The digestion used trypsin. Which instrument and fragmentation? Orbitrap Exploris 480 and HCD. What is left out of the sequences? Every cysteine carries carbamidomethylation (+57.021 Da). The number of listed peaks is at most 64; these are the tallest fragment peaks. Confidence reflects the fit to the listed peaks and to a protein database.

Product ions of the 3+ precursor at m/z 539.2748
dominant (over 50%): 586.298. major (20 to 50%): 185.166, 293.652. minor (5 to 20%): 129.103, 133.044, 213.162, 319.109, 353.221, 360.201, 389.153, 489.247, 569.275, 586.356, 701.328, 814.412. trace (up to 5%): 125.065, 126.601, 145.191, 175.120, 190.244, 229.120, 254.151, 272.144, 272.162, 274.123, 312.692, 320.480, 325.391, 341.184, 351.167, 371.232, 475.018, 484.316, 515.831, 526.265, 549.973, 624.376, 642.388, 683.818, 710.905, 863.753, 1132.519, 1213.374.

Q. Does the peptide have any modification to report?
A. No, there is none to report.

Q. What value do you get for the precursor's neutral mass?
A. 1614.803 Da, the result of (m/z minus 1.00728) times 3.

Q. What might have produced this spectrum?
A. LVSALSACLDPEGQR
ID confidence: 99%

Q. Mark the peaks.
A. 133.044 is C(cam) immonium | 175.120 is y1 | 185.166 is a2 | 213.162 is b2 | 229.120 is LD internal | 254.151 is SAL-H2O internal | 272.162 is SAL internal | 274.123 is CL internal | 293.652 is y5++ | 319.109 is SAC internal | 351.167 is y6++ | 353.221 is b4-H2O | 360.201 is y3 | 371.232 is b4 | 389.153 is CLD internal | 484.316 is b5 | 489.247 is y4 | 569.275 is y5-NH3 | 586.298 is y5 | 624.376 is b7-H2O | 642.388 is b7 | 701.328 is y6 | 814.412 is y7 | 1132.519 is y10

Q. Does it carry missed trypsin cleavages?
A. There are none.

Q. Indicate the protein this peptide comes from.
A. Protein LSM12 homolog A-like (LOC113491639, A0A7E5V8A1), residues 101 to 115.

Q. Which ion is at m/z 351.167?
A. The ion observed at m/z 351.167 is y6++. It represents the last 6 residues (DPEGQR), charge 2+.